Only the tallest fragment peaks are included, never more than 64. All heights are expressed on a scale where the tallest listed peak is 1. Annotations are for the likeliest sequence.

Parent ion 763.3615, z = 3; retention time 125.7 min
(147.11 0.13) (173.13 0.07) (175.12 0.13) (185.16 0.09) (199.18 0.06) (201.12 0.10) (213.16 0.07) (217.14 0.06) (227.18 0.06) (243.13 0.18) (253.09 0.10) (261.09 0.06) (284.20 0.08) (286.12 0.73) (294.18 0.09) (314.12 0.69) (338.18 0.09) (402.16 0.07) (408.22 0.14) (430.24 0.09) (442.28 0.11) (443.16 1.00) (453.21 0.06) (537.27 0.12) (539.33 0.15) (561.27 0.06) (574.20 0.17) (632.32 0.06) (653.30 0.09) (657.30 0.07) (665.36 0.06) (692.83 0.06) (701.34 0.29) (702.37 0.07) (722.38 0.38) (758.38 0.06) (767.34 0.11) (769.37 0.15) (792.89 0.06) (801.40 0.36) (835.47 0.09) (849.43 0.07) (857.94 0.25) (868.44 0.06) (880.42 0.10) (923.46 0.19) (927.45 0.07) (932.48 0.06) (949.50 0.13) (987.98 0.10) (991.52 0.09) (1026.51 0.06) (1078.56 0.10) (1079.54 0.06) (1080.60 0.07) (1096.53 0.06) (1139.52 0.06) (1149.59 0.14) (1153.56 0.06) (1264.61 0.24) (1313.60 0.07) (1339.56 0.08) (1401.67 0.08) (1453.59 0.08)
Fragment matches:
147.11  y(1)
173.13  internal-LS-CO
201.12  internal-LS
243.13  internal-IE
253.09  internal-HD
261.09  internal-EM
286.12  a(3)
294.18  y(2)
314.12  b(3)
338.18  internal-SLH
408.22  y(3)
443.16  b(4)
453.21  internal-SLHD
537.27  y(4)
574.20  b(5)
665.36  y(5)
692.83  y(12)-NH3²⁺
701.34  y(12)²⁺
722.38  y(6)
792.89  y(14)-NH3²⁺
801.40  y(14)²⁺
835.47  y(7)
849.43  y(15)-NH3²⁺
857.94  y(15)²⁺
923.46  y(16)²⁺
932.48  y(8)-NH3
949.50  y(8)
987.98  y(17)²⁺
1078.56  y(9)
1149.59  y(10)
1264.61  y(11)
1339.56  b(12)
1401.67  y(12)
1453.59  b(13)
Leading candidate: C(pyrocam)GIEMLSLHDAENLGKENFK
ID confidence: moderate, 70%
Precursor neutral mass: 2287.063 Da

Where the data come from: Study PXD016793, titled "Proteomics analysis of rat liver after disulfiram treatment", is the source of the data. organism=Rattus norvegicus. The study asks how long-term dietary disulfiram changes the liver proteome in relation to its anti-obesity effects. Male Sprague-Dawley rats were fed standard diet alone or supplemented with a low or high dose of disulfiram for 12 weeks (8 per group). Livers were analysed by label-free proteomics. Conditions of this sample: strain: Sprague-Dawley; material: liver; treatment: disulfiram; dose: 100 mg/kg body weight; medium: standard diet; time: 12 weeks. The digest was prepared with trypsin. Tandem mass spectra were obtained on Q Exactive by means of HCD fragmentation.